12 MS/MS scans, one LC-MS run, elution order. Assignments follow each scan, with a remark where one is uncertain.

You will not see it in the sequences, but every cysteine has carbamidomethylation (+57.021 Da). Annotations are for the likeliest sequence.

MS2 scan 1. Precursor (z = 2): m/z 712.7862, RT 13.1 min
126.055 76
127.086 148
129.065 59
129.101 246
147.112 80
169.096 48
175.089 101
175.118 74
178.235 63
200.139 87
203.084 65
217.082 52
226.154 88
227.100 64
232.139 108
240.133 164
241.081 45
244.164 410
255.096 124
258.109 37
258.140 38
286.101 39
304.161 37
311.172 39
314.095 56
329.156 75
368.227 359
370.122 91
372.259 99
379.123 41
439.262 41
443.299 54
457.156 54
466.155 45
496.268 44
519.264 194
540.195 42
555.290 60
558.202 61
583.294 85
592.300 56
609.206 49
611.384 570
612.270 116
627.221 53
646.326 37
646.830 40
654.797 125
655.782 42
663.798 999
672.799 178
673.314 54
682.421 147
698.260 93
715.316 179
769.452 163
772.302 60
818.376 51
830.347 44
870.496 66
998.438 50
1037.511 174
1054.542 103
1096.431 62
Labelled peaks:
ion	m/z
y1	175.118
y2	232.139
b3	329.156
y9-NH3++	540.195
y5	555.290
b6-H3PO4	612.270
parent-H3PO4++	663.798
y6	715.316
b7-H3PO4	772.302
y7	830.347
y9-H3PO4	998.438
y9	1096.431
Best hit: RGDS(+79.97)VDCPPEGR (confidence 99%)
Chemical formula: C52H86N19O24PS

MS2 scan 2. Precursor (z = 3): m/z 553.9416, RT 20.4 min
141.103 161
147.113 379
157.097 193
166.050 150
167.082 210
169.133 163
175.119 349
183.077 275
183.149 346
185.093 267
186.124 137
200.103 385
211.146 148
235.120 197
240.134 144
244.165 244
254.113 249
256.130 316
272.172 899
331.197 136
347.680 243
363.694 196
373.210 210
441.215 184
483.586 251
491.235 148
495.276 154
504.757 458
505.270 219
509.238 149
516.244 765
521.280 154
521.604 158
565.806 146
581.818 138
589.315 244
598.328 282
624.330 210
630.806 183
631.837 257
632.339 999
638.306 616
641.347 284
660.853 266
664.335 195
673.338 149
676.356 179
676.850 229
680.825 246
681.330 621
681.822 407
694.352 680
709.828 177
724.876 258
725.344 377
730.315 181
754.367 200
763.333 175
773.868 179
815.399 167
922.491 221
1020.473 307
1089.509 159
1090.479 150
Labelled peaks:
ion	m/z
y1	147.113
a2	183.149
b2	211.146
SPA internal	256.130
y3	373.210
y10-H3PO4++	505.270
y15+++	516.244
parent-H3PO4+++	521.280
y12-H3PO4++	589.315
y12++	638.306
y14-H3PO4++	676.356
y13++	681.822
y15-H3PO4++	724.876
y14++	725.344
y15++	773.868
y9-H3PO4	922.491
y9	1020.473
y10-H2O	1089.509
y10-NH3	1090.479
Best hit: LPSSPASPS(+79.97)PKGTPEK (confidence 45%) or LPSSPASPSPKGT(+79.97)PEK (confidence 45%)

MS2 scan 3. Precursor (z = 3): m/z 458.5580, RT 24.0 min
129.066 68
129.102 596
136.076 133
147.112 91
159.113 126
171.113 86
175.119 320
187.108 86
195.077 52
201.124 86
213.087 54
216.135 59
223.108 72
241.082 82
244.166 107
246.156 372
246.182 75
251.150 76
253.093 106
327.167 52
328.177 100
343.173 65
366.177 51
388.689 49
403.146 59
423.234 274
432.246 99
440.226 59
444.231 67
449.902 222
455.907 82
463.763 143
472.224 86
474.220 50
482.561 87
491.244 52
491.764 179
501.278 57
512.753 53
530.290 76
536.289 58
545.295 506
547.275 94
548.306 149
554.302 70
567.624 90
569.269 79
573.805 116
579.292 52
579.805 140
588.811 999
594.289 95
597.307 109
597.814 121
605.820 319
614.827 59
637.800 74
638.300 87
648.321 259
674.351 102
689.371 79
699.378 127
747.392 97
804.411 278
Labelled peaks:
ion	m/z
Y immonium	136.076
a2	159.113
y1	175.119
b2	187.108
y9-H3PO4++	463.763
y9++	512.753
y10-H3PO4++	545.295
y11-H3PO4++	588.811
y10++	594.289
y11++	637.800
y11++ iso1	638.300
b6	674.351
y7-H3PO4	699.378
Best hit: VSYARPSS(+79.97)ASIR (confidence 45%) or VSYARPSSAS(+79.97)IR (confidence 30%) or VSYARPS(+79.97)SASIR (confidence 20%)
Further peaks fit a co-eluting peptide: LGVTADDVK (2+), giving y1 147.112, b2 171.113, y2 246.182, y5 547.275, y6 648.321, y7 747.392, y8 804.411

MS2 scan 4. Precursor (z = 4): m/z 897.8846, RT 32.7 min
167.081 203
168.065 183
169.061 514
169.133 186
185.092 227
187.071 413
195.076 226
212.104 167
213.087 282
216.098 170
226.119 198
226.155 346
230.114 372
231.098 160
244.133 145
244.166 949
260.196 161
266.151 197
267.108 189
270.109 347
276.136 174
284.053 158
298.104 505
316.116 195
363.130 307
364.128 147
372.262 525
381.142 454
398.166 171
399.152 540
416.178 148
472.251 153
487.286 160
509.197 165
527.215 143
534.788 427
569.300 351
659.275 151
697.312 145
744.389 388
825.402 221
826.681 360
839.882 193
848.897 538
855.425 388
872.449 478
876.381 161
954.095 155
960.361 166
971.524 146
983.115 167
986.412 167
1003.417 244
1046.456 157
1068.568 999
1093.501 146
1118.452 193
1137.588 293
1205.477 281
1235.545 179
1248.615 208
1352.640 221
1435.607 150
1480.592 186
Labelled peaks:
ion	m/z
b2-H2O	169.061
b2	187.071
TQ-H2O internal	212.104
ET-H2O internal	213.087
QS internal	216.098
y2-H2O	226.155
TQ internal	230.114
ET internal	231.098
y2	244.166
EH internal	267.108
FQ internal	276.136
b3-H2O	298.104
b3	316.116
S(+79.97)PV internal	364.128
y3	372.262
b4-H2O	399.152
GETQ internal	416.178
y4	487.286
b5-H2O	527.215
y9++	534.788
y10-H3PO4++	569.300
PVQEQD internal	697.312
y6	744.389
y7-NH3	855.425
y7	872.449
y8	971.524
y25+++	986.412
y9	1068.568
y10-H3PO4	1137.588
Best hit: EGETQSGTFEHESQSDFQNSQS(+79.97)PVQEQDKPK (confidence 85%)
Chemical formula: C145H219N42O63P

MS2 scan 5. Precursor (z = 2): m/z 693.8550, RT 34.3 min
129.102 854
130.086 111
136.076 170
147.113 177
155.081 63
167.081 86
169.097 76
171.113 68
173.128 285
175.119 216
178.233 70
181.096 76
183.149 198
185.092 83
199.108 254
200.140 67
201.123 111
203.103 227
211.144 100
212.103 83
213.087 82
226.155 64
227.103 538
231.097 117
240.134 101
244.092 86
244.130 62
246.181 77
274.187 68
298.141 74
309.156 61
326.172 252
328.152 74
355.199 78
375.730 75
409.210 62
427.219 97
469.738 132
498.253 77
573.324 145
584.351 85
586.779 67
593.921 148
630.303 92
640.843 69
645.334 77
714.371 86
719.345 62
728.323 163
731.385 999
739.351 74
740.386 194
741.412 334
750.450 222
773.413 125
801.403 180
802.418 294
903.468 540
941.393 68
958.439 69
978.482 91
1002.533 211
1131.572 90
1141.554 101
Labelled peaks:
ion	m/z
Y immonium	136.076
y1	175.119
APA internal	240.134
APE internal	298.141
PEV internal	326.172
PEVT internal	427.219
PEVTA internal	498.253
y7-NH3	714.371
y7	731.385
y8	802.418
y9	903.468
b11	978.482
y10	1002.533
y11	1131.572
Best hit: SAPEVTAPGAPAYR (confidence 99%)
Chemical formula: C61H95N17O20

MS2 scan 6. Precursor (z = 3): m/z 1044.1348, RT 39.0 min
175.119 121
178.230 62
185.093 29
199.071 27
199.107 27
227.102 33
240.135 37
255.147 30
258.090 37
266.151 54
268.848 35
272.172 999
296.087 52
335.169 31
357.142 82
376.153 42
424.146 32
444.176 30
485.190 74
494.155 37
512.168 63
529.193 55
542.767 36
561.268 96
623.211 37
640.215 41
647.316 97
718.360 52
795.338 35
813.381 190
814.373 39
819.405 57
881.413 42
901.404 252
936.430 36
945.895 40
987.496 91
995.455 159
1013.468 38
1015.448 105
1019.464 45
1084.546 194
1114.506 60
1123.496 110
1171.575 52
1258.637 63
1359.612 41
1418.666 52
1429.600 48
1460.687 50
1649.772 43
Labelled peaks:
ion	m/z
y1	175.119
SP internal	185.093
PT internal	199.107
PAA internal	240.135
y2-NH3	255.147
PC internal	258.090
PPA internal	266.151
y2	272.172
PSGD internal	357.142
PYD internal	376.153
PSGDS internal	444.176
y10++	542.767
y5	647.316
y6	718.360
y7	819.405
y9	987.496
b10-H2O	995.455
b10	1013.468
y10	1084.546
y11	1171.575
b15-H3PO4	1418.666
Best hit: AAKPCPTEASPPAAS(+79.97)PSGDSSPPATAPYDPR (confidence 40%) or AAKPCPTEAS(+79.97)PPAASPSGDSSPPATAPYDPR (confidence 35%)

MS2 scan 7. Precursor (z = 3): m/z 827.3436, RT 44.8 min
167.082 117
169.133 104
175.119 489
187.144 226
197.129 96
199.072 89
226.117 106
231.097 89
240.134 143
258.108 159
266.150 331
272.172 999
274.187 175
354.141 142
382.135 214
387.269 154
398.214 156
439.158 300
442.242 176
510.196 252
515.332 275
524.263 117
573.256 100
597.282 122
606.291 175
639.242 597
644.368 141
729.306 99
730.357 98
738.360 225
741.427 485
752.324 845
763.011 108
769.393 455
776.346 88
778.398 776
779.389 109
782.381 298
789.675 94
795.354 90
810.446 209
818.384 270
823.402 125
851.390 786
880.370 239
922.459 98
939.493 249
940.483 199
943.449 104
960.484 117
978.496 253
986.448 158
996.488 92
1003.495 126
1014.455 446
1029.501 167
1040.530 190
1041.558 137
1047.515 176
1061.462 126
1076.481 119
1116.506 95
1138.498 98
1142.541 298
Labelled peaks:
ion	m/z
y1	175.119
b2-H3PO4	197.129
y2	274.187
y3	387.269
y4	515.332
y5	644.368
y19+++	729.306
y6	741.427
y7-H3PO4	810.446
y8-H3PO4	939.493
b9-H3PO4	943.449
y9-H3PO4	1040.530
y9	1138.498
Best hit: T(+79.97)LKESDSAEGDETES(+79.97)PEQLVR (confidence 45%) or TLKES(+79.97)DSAEGDETES(+79.97)PEQLVR (confidence 30%) or TLKESDS(+79.97)AEGDETES(+79.97)PEQLVR (confidence 20%)

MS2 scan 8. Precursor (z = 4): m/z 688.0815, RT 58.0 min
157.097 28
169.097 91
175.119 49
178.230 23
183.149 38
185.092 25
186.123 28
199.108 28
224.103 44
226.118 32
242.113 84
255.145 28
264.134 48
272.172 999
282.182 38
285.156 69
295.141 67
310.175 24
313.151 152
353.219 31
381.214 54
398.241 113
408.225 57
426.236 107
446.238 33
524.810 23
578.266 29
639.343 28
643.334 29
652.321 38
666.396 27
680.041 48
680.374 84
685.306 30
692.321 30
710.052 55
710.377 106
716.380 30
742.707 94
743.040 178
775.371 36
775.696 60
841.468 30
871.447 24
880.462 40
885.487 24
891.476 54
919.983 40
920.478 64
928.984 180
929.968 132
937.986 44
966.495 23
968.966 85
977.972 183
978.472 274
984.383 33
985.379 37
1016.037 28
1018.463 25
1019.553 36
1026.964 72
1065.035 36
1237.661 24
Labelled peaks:
ion	m/z
y1	175.119
b3-H2O	224.103
GPA internal	226.118
b3	242.113
y2-NH3	255.145
y2	272.172
PAL internal	282.182
a4	285.156
b4-H2O	295.141
b4	313.151
a5	398.241
b5-H2O	408.225
b5	426.236
y20+++	775.371
y19-H3PO4++	1065.035
y11-H3PO4	1237.661
Best hit: SGPALPPEGTLARS(+79.97)PS(+79.97)IDSIQKDPR (confidence 35%) or SGPALPPEGTLARS(+79.97)PSIDS(+79.97)IQKDPR (confidence 35%) or SGPALPPEGT(+79.97)LARS(+79.97)PSIDSIQKDPR (confidence 5%) or SGPALPPEGT(+79.97)LARSPS(+79.97)IDSIQKDPR (confidence 5%)

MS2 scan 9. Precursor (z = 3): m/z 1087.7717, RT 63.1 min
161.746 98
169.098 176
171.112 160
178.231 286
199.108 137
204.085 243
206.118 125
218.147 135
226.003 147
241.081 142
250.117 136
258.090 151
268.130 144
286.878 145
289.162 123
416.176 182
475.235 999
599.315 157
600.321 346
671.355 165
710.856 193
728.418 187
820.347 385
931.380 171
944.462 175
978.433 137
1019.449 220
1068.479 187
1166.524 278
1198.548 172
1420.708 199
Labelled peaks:
ion	m/z
y2	218.147
b4	416.176
y4	475.235
y7	820.347
y8-NH3	931.380
y9	1019.449
y10	1166.524
Best hit: EGTQQAS(+79.97)EGYFSQSQEEEFAQSEEPCAK (confidence 20%) or EGTQQASEGYFS(+79.97)QSQEEEFAQSEEPCAK (confidence 15%) or EGTQQASEGYFSQS(+79.97)QEEEFAQSEEPCAK (confidence 15%) or EGTQQASEGY(+79.97)FSQSQEEEFAQSEEPCAK (confidence 5%)

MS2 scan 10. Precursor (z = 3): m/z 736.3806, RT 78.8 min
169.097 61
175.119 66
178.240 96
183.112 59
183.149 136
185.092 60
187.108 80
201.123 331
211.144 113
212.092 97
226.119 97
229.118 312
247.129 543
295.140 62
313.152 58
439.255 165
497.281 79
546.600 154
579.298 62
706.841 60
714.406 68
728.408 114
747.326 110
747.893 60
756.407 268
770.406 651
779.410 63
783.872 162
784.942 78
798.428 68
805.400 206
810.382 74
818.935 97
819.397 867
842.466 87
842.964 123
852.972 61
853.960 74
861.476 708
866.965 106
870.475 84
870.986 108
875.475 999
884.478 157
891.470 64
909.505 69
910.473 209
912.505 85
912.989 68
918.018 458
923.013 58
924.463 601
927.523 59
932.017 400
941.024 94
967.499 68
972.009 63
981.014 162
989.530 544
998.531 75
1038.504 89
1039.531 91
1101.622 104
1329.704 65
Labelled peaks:
ion	m/z
PA internal	169.097
PL-CO internal	183.149
PL internal	211.144
b3	226.119
y2-H2O	229.118
y2	247.129
b4-H3PO4	295.140
PLLD internal	439.255
b7	747.326
b16-H3PO4++	770.406
b15++	783.872
b16-H2O++	810.382
b17-H3PO4++	818.935
b16++	819.397
b18-H3PO4++	875.475
b18++	924.463
b19-H3PO4++	932.017
b19-H2O++	972.009
b19++	981.014
b20-H3PO4++	989.530
b20++	1038.504
Best hit: GPAS(+79.97)PTRPAAPRPTEAPLLDL (confidence 65%) or GPASPT(+79.97)RPAAPRPTEAPLLDL (confidence 20%)

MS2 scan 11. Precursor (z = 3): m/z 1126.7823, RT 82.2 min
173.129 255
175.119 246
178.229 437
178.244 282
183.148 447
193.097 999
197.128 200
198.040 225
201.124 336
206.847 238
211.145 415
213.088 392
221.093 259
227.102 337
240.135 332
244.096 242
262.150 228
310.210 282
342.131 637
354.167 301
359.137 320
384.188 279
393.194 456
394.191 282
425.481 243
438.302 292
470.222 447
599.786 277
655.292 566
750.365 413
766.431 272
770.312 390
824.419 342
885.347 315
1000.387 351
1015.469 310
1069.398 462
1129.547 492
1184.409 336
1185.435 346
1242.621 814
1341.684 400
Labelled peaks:
ion	m/z
y1	175.119
a2	193.097
b2	221.093
y2	262.150
PDE internal	342.131
y3	393.194
y5	655.292
b14-H3PO4++	750.365
y6	770.312
y7	885.347
y8	1000.387
y9-H3PO4	1069.398
y10-H3PO4	1184.409
Best hit: GYSSLDQS(+79.97)PDEKPLVALDTDS(+79.97)DDDFDMSR (confidence 40%) or GYSS(+79.97)LDQSPDEKPLVALDTDS(+79.97)DDDFDMSR (confidence 20%) or GYS(+79.97)SLDQSPDEKPLVALDTDS(+79.97)DDDFDMSR (confidence 15%) or GYSSLDQSPDEKPLVALDT(+79.97)DS(+79.97)DDDFDMSR (confidence 10%)

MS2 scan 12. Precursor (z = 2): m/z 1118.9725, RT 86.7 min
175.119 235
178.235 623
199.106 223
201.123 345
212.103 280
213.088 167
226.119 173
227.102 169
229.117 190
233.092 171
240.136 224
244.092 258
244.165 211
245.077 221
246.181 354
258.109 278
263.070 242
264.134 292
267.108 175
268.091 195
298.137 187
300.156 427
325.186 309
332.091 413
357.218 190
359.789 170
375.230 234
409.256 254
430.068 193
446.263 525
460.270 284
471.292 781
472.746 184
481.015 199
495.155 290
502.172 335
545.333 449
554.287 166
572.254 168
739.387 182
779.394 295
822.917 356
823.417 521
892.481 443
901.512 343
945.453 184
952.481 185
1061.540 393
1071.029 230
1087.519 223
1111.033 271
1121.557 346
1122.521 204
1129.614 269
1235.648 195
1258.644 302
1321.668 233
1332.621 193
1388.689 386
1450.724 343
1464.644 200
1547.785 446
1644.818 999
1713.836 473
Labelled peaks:
ion	m/z
y2	246.181
b2	263.070
VAE internal	300.156
b3-H3PO4	332.091
y3-H2O	357.218
y3	375.230
b3	430.068
y4	446.263
b4-H3PO4	495.155
y5	545.333
y14++	822.917
y14++ iso1	823.417
y8	901.512
y10	1129.614
y11	1258.644
y14	1644.818
Best hit: M(+15.99)DS(+79.97)YEQEEDIDQIVAEVK (confidence 90%)
Chemical formula: C90H142N21O41PS

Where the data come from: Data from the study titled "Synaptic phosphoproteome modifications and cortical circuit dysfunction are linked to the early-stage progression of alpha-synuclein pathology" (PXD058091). Material from Mus musculus was analysed. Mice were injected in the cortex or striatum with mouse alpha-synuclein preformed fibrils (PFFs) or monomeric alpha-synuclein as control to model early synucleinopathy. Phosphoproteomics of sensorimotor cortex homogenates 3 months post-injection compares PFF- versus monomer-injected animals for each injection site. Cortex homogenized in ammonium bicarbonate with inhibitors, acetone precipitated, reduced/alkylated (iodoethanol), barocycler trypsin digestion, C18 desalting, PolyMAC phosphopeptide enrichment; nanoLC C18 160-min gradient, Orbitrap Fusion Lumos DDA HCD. Experimental condition: strain: C57; material: sensorimotor cortex homogenate; treatment: monomeric alpha-synuclein (control); time: 3 months post-injection; extract: phosphopeptide enrichment (PolyMAC). The peptides come from proteins digested with trypsin. These are HCD spectra acquired on Orbitrap Fusion Lumos.